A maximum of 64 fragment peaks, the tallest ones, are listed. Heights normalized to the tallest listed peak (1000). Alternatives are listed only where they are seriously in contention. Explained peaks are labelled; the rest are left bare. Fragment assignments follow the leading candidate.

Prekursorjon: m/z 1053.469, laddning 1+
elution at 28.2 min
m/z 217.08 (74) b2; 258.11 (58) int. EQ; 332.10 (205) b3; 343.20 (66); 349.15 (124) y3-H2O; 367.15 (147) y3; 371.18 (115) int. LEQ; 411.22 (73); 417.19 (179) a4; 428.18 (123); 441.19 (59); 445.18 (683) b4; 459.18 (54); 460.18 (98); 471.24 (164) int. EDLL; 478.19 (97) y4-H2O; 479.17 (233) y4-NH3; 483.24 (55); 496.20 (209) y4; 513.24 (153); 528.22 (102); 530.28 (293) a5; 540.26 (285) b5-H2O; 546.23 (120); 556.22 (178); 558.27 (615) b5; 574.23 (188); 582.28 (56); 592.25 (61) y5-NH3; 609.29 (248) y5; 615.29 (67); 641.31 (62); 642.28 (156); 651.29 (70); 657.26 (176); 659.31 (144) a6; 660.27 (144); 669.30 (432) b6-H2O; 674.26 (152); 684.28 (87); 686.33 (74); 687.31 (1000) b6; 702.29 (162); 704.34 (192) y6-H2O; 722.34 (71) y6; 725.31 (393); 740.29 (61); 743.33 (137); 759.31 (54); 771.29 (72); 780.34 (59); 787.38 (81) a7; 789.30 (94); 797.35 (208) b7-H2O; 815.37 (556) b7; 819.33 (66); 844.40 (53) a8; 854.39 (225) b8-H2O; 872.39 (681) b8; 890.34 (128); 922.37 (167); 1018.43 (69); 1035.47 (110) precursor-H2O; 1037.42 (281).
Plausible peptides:
1. SEDLLEQGY | 99%
Chemical formula: C45H68N10O19 | Calculated mass: 1052.4662 Da | Explained intensity: 65% | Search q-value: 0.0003 | From protein: Stabilin-1 (STAB1, Q9NY15) | Organism: Homo sapiens

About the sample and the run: The biological source of the sample is Homo sapiens. The sample: material: pleural effusion cells; clinical group: epithelioid malignant pleural mesothelioma; extract: HLA class I peptides (W6/32 immunoprecipitation). Protease: none. Instrument for these spectra: Bruker Daltonics timsTOF series.